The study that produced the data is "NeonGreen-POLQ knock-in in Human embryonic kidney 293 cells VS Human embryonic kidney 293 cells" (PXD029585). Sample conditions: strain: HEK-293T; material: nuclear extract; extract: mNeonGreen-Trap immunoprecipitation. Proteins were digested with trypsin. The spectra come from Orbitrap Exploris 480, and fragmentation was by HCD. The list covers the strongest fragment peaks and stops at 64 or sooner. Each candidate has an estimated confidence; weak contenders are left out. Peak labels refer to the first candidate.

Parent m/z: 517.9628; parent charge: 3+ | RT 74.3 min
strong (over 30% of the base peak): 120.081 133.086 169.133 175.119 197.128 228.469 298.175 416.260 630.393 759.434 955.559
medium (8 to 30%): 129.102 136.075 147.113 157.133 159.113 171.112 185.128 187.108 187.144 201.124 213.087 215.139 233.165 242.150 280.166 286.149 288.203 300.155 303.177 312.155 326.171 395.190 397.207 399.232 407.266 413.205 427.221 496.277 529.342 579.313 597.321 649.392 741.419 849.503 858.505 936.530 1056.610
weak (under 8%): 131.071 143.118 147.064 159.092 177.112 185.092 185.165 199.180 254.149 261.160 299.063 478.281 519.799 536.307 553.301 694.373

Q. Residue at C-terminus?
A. Arginine, i.e. R.

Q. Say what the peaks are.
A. 175.119: y1 +R, 303.177: y2 +Q, 416.260: y3 +L, 529.342: y4 +I, 630.393: y5 +T, 759.434: y6 +E, 858.505: y7 +V, 955.559: y8 +P, 478.281: y8++, 1056.610: y9 +T, 185.128: b2 +LA, 300.155: b3 +D, 397.207: b4 +P, 496.277: b5 +V, 597.321: b6 +T, 694.373: b7 +P, 286.149: y2-NH3, 399.232: y3-NH3, 741.419: y6-H2O, 519.799: y9-H2O++, 579.313: b6-H2O, 157.133: a2, 169.133: internal-PV-CO, 185.092: internal-DP-CO, 187.144: internal-TI-CO, 197.128: internal-PV, 201.124: internal-VT, 213.087: internal-DP, 215.139: internal-TI, 242.150: internal-LQ, 280.166: internal-PVT-H2O, 298.175: internal-PVT, 312.155: internal-DPV, 326.171: internal-PVE, 413.205: internal-DPVT, 427.221: internal-TPVE

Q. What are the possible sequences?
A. LADPVTPVETILQR
Confidence: 99%

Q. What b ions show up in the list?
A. b2, b3, b4, b5, b6 and b7.